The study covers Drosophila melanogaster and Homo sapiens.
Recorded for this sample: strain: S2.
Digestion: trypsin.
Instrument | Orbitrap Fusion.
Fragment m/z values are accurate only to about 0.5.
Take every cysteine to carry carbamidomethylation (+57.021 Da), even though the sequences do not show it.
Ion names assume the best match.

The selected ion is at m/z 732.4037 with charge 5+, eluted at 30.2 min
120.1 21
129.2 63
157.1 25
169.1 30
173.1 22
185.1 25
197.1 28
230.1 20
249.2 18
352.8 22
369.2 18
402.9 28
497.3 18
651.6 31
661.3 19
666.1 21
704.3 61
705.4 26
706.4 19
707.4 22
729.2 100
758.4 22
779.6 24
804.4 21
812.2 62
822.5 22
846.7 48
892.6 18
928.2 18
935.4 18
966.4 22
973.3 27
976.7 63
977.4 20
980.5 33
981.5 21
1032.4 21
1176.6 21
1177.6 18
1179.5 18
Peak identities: {"y6": 704.3, "y6++": 352.8, "y8 +YL": 980.5, "y10 +PV": 1176.6, "y16++": 928.2, "y17++ +P": 976.7, "y17+++": 651.6, "y22+++": 846.7, "y24+++ +EH": 935.4, "b2 +QT": 230.1, "y1-H2O": 129.2, "b5-H2O": 497.3, "b9-H2O": 966.4, "prec-H2O^5": 729.2, "immonium F": 120.1, "y6 iso1": 705.4, "y8 iso1": 981.5}
Best match: QTAITNLIEHPTQMKPPNEPLKPVYLPVFLTK - high, 90%
PTMs: none; Precursor error: -5.0 ppm; Share of listed intensity explained: 52%; Species: Drosophila melanogaster; Measured neutral mass: 3656.982 Da; Stretches of unproven order: Q1-T2, A3-I8, E9-H10, P11-K15, P17-K22, P23-V24, Y25-L26, P27-K32